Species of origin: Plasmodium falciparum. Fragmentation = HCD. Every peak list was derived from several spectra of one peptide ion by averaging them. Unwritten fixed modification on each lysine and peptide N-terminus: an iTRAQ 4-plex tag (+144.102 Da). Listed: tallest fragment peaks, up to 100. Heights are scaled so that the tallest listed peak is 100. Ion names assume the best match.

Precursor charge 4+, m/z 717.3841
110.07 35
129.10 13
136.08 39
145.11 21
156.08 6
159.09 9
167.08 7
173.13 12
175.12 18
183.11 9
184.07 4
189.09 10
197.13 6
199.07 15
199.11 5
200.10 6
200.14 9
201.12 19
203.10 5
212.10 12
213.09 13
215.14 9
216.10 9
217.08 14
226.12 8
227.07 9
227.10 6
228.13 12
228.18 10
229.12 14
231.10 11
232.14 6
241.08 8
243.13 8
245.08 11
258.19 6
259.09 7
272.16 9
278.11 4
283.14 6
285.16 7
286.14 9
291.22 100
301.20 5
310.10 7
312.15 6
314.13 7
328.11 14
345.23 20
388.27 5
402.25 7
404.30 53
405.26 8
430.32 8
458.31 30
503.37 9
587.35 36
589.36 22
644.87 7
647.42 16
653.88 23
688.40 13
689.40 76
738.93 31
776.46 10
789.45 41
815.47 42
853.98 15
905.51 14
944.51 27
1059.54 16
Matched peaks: {"291.22": "y1", "404.30": "y2", "503.37": "y3", "647.42": "y5", "776.46": "y6", "905.51": "y7", "589.36": "y8^2+", "653.88": "y9^2+", "689.40": "y10^2+", "738.93": "y11^2+", "789.45": "y12^2+", "853.98": "y13^2+", "232.14": "b1", "345.23": "b2", "458.31": "b3", "587.35": "b4", "815.47": "b6", "944.51": "b7", "1059.54": "b8", "644.87": "y9-18^2+", "430.32": "a3", "173.13": "TV-28 internal", "183.11": "TV-18 internal", "189.09": "DT-28 internal", "199.07": "DT-18 internal", "201.12": "TV internal", "203.10": "TE-28 internal", "213.09": "TE-18 internal", "215.14": "IE-28 internal", "217.08": "DT internal", "227.07": "ED-18 internal", "229.12": "EV internal", "231.10": "TE internal", "241.08": "EE-18 internal", "243.13": "IE internal", "245.08": "ED internal", "259.09": "EE internal", "272.16": "TVA internal", "402.25": "EK internal", "145.11": "tag ion"}
Match: SLIEEVEDTETVAEKEEGSVIK
Estimated confidence: 99%
Elemental formula: C115[13C]9H208N27[15N]3O46
Residues whose order the peaks leave open: E5-V6, G18-S19